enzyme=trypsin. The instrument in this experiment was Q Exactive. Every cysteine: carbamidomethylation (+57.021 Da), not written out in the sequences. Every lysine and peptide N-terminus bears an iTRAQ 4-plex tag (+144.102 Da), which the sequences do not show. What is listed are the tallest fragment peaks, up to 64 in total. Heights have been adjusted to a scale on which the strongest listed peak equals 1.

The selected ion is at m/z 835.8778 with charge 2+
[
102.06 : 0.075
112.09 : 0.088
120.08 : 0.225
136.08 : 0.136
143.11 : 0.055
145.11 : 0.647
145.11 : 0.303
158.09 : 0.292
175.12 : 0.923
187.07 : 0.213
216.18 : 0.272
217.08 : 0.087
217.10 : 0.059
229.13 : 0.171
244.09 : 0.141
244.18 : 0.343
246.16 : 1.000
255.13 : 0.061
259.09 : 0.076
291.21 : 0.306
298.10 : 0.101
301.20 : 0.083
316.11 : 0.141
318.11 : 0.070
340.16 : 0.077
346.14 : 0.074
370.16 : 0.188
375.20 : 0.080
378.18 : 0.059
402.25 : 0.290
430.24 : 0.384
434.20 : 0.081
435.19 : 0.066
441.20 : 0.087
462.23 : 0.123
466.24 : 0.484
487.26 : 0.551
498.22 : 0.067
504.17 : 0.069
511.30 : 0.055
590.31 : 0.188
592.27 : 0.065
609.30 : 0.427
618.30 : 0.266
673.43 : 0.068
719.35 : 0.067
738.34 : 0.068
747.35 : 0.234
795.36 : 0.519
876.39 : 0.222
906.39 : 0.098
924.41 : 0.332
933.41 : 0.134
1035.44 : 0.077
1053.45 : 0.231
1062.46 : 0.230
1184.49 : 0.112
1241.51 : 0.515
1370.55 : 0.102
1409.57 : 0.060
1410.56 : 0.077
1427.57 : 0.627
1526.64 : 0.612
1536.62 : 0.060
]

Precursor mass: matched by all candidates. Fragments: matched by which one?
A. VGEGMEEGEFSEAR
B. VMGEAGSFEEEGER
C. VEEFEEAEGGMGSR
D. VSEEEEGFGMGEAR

Option A. Matched b and y ions by option: 22 for A, 3 for B, 3 for C and 5 for D.

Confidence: secure, 99%
Fragment annotation:
102.06: E immonium
112.09: R-NH3 immonium
120.08: F immonium
145.11: tag ion
158.09: y1-NH3
175.12: y1
187.07: int(GE)
216.18: a1
217.08: int(SE)
229.13: y2-NH3
244.09: int(GEG)
244.18: b1
246.16: y2
259.09: int(EE)
298.10: int(EEG-H2O)
301.20: b2
316.11: int(EEG)
318.11: int(EGM)
375.20: y3
402.25: a3
430.24: b3
435.19: int(FSEA)
462.23: y4
487.26: b4
590.31: a5
592.27: y5-NH3
609.30: y5
618.30: b5
719.35: a6
738.34: y6
747.35: b6
795.36: y7
876.39: b7
906.39: y8-H2O
924.41: y8
933.41: b8
1035.44: y9-H2O
1053.45: y9
1062.46: b9
1184.49: y10
1241.51: y11
1370.55: y12
1409.57: y13-H2O
1410.56: y13-NH3
1427.57: y13